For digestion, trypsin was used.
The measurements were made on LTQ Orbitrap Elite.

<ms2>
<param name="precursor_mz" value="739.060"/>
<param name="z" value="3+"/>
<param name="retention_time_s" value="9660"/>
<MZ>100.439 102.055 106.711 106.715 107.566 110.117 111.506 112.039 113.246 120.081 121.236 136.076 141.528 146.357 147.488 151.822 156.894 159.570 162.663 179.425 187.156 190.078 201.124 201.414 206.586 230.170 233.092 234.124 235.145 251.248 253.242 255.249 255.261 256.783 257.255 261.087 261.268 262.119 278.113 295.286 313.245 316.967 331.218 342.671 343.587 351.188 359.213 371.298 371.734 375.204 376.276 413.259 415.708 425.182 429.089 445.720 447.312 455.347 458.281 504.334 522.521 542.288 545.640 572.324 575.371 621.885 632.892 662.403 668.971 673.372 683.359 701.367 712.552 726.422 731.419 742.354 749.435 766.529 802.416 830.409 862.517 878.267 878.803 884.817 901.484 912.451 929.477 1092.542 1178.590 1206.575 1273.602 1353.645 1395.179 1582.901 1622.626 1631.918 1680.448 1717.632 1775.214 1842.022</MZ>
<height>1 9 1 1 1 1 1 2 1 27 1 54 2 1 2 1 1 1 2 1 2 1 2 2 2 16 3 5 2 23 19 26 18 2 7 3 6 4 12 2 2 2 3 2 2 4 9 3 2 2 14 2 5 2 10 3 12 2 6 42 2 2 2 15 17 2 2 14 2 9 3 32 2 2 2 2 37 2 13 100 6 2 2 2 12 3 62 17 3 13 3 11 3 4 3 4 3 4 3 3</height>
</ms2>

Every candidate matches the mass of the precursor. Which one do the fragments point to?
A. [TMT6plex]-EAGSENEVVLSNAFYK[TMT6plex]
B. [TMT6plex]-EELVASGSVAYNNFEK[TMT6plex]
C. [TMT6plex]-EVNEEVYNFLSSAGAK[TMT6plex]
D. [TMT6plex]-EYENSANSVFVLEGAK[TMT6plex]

[TMT6plex]-EVNEEVYNFLSSAGAK[TMT6plex] (C). Number of matched b and y ions: 2 for A, 2 for B, 16 for C and 4 for D.

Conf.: 99%
Fragment annotation:
830.409	b5
929.477	b6
136.076	Y immonium
504.334	y3
749.435	y6
701.367	b4
120.081	F immonium
575.371	y4
1092.542	b7
230.170	whole tag
572.324	b3
376.276	y1
662.403	y5
1206.575	b8
802.416	a5
447.312	y2
901.484	a6
278.113	internal YN
1353.645	b9
359.213	b1
102.055	E immonium
673.372	a4
862.517	y7
458.281	b2
234.124	internal NF-CO
262.119	internal NF
331.218	a1
912.451	b6-NH3
1178.590	a8
683.359	b4-H2O
201.124	internal LS
731.419	y6-H2O
425.182	internal YNF
375.204	internal NFL